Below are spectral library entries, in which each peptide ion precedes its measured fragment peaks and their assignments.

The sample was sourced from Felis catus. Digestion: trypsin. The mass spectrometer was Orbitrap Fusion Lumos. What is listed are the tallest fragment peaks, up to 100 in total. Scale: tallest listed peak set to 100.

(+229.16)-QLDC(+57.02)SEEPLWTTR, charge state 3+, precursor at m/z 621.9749
102.055; 13 = imm(E)
108.110; 2
109.780; 1
110.071; 5
110.151; 2
110.468; 2
115.439; 2
116.016; 2
120.080; 2
121.736; 2
122.243; 2
133.043; 6 = imm(C(cam))
133.518; 2
136.076; 2
140.571; 2
144.950; 2
159.091; 7 = imm(W)
175.118; 11 = y1
178.238; 8
181.489; 2
183.149; 15 = internal PL-CO
189.087; 3 = internal SE-CO
199.072; 4 = internal SE-H2O
211.144; 6 = internal PL
217.082; 6 = internal SE
222.162; 4
230.170; 16 = cleaved tag
232.058; 2
240.949; 3
241.081; 5 = internal EE-H2O
257.689; 3
259.092; 3 = internal EE
259.139; 3 = y2-NH3
276.166; 6 = y2
286.176; 2
293.673; 4
328.185; 4
330.233; 4 = a1
353.690; 4
358.229; 28 = b1
362.695; 6
371.701; 6
376.275; 11
377.214; 18 = y3
385.182; 3
387.218; 9 = y6++
397.224; 4 = internal PLW
402.220; 3
471.313; 17 = b2
473.327; 7
480.321; 4
480.819; 5
481.251; 3
490.292; 3
529.235; 3
546.266; 4 = y4-NH3
563.294; 39 = y4
565.284; 3
585.340; 3
586.291; 3
586.340; 50 = b3
602.370; 13
616.531; 4
627.693; 3
631.400; 8
655.362; 16
672.385; 4
676.377; 19 = y5
678.366; 4
718.376; 9 = a4
724.389; 5
729.409; 3
746.370; 26 = b4
756.405; 6 = y6-NH3
773.430; 100 = y6
791.446; 5
805.409; 7 = a5
815.393; 18 = b5-H2O
833.401; 21 = b5
845.900; 3
853.517; 9
854.017; 21
884.465; 4 = y7-H2O
902.472; 20 = y7
934.449; 13 = a6
944.431; 3 = b6-H2O
962.444; 30 = b6
1031.515; 7 = y8
1063.495; 8 = a7
1088.608; 3
1091.485; 25 = b7
1104.652; 3
1118.540; 4 = y9
1313.135; 3
1713.199; 3
Estimated confidence: almost certain, 99%

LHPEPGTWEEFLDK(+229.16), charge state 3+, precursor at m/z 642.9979
102.055; 16 = imm(E)
104.053; 4
109.410; 4
109.661; 5
110.071; 35 = imm(H)
110.225; 4
110.263; 4
112.522; 5
113.150; 5
120.077; 7
120.081; 84 = imm(F)
125.926; 6
132.081; 8
136.076; 15
139.660; 6
154.556; 7
155.081; 14
159.091; 34 = imm(W)
169.133; 7
173.150; 8
175.119; 7
193.882; 7
199.107; 12
204.429; 7
221.462; 6
227.103; 21
227.862; 7
228.134; 9
230.170; 61 = cleaved tag
233.165; 15
234.124; 11
238.119; 10 = internal PGT-H2O
243.738; 8
248.181; 14
249.124; 11
251.150; 33 = b2
255.878; 7
256.129; 12 = internal PGT
259.093; 8
315.260; 12
339.711; 29
343.255; 55
346.149; 8
353.707; 25
358.229; 14
376.276; 100 = y1
377.209; 17
383.478; 8
400.274; 9
414.217; 11
414.327; 9
425.249; 8
429.266; 27
436.071; 8
450.719; 9 = b8-H2O++
452.319; 24
460.208; 8
480.314; 91
489.360; 17
491.303; 86 = y2
525.251; 8
528.867; 10
542.351; 59
564.399; 9
571.249; 15 = internal PGTWE
588.431; 9
599.370; 13
604.388; 51 = y3
615.404; 14
678.413; 11
683.101; 11
700.293; 15 = internal PGTWEE
706.410; 29
713.403; 9
732.368; 16 = b7
742.251; 8
751.454; 27 = y4
765.379; 11
770.452; 18
780.384; 9
839.462; 9
877.461; 9
880.497; 10 = y5
918.444; 20 = b8
957.516; 17
973.046; 9
1124.527; 14
1128.699; 16
1176.533; 24 = b10
1221.577; 27
Estimated confidence: almost certain, 99%

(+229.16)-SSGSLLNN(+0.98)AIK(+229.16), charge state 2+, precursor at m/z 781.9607
101.682; 5
102.055; 8
107.535; 5
110.064; 5
110.078; 5
112.194; 6
114.075; 6
114.325; 6
114.863; 5
120.081; 5
120.680; 7
121.210; 5
138.055; 9
153.515; 6
171.599; 8
175.119; 11
208.518; 8
211.890; 9
226.794; 7
230.171; 89 = cleaved tag
248.182; 12
279.061; 9
285.442; 8
317.203; 17 = b1
376.277; 58 = y1
457.338; 9
461.260; 9 = b3
489.364; 16 = y2
560.400; 100 = y3
613.342; 12
614.372; 20
617.334; 10
617.839; 12
661.370; 14 = b5
675.428; 24 = y4
727.364; 11
728.419; 12
743.418; 35
760.404; 15
772.963; 24 = prec-H2O++
773.453; 14 = prec-NH3++
774.459; 27 = b6
789.470; 14 = y5
888.506; 29 = b7
902.558; 10 = y6
906.514; 10
931.453; 11
971.526; 13
1003.531; 76 = b8
1061.042; 9
1074.566; 11 = b9
1404.778; 14
1406.783; 12
1407.809; 16
1408.812; 18
Estimated confidence: almost certain, 99%

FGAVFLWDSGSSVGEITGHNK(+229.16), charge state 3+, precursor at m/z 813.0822
110.071; 17 = imm(H)
120.081; 85 = imm(F)
136.075; 8
139.752; 7
147.322; 7
151.350; 6
159.085; 7
159.091; 47 = imm(W)
167.944; 6
177.102; 7 = a2
178.238; 27
187.071; 7 = internal GE
188.162; 7
194.371; 8
205.097; 74 = b2
208.076; 8
213.069; 13
228.134; 22 = internal GAV
230.170; 44 = cleaved tag
231.113; 20
233.165; 18 = internal FL-CO
241.064; 15
244.166; 9
247.144; 10 = internal VF
261.160; 14 = internal FL
270.823; 8
276.134; 90 = b3
279.594; 9
295.517; 7
300.169; 9 = internal LW
301.114; 10
302.113; 9 = internal WD
308.410; 8
313.244; 10
318.182; 14 = internal AVF
338.116; 11
342.703; 8 = y4++
347.208; 34 = a4
352.166; 22
362.119; 8
375.203; 26 = b4
376.275; 45 = y1
378.181; 16
386.262; 9
389.217; 11
393.226; 9 = y5++
395.207; 9
398.268; 31
405.647; 8
423.203; 19
443.266; 12
449.769; 11 = y6++
455.319; 12
473.328; 14
477.250; 9
490.318; 64 = y2
494.276; 12
536.286; 8
542.801; 32 = y8++
552.371; 15
592.337; 13 = y9++
599.649; 9
627.379; 17 = y3
635.854; 16 = y10++
642.234; 8
656.371; 9
679.367; 18 = y11++
684.399; 54 = y4
698.478; 22
707.878; 13 = y12++
709.843; 10
714.425; 13
732.334; 9
751.394; 23 = y13++
768.435; 11
785.446; 100 = y5
795.529; 56
808.908; 30 = y14++
817.360; 14
898.530; 51 = y6
901.947; 32 = y15++
942.596; 21
958.986; 12
1027.571; 23 = y7
1032.023; 13 = y17++
1058.458; 10
1059.293; 9
1059.460; 15
1066.584; 11 = y8-H2O
1084.595; 100 = y8
1143.551; 11
1154.542; 11
1171.547; 12
1172.554; 14
1183.668; 15 = y9
1270.692; 25 = y10
1318.607; 10
1319.625; 12
1562.716; 9
1979.682; 11
Estimated confidence: almost certain, 99%